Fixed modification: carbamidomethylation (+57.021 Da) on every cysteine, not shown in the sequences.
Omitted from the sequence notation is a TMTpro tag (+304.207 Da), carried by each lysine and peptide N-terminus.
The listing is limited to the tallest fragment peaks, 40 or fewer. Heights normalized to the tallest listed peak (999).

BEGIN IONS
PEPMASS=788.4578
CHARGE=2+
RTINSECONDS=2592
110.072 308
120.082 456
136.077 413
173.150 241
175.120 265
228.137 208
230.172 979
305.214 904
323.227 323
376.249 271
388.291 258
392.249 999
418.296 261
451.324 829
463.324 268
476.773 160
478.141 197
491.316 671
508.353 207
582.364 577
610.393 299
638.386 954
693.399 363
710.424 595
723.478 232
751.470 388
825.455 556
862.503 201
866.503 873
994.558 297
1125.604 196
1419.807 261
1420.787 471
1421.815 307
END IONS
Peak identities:
451.324  y1 +K
582.364  y2 +M
710.424  y3 +Q
825.455  y4 +D
392.249  b1 +S
491.316  b2 +V
638.386  b3 +F
751.470  b4 +L
866.503  b5 +D
994.558  b6 +Q
1125.604  b7 +M
693.399  y3-NH3
463.324  a2
610.393  a3
723.478  a4
120.082  imm F
Best candidate: SVFLDQMK (99%)
Modifications: only the fixed ones
Share of listed intensity explained: 58%
Bonds covered: 7 of 7
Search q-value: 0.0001
From protein: eIF5-mimic protein 1 (Bzw2, Q91VK1)
Location: 392-399
Organism: Mus musculus

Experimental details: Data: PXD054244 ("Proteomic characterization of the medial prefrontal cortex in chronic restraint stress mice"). Species sampled: Mus musculus. The sample: material: medial prefrontal cortex. Digest: trypsin. Analysis was carried out on Orbitrap Fusion Lumos.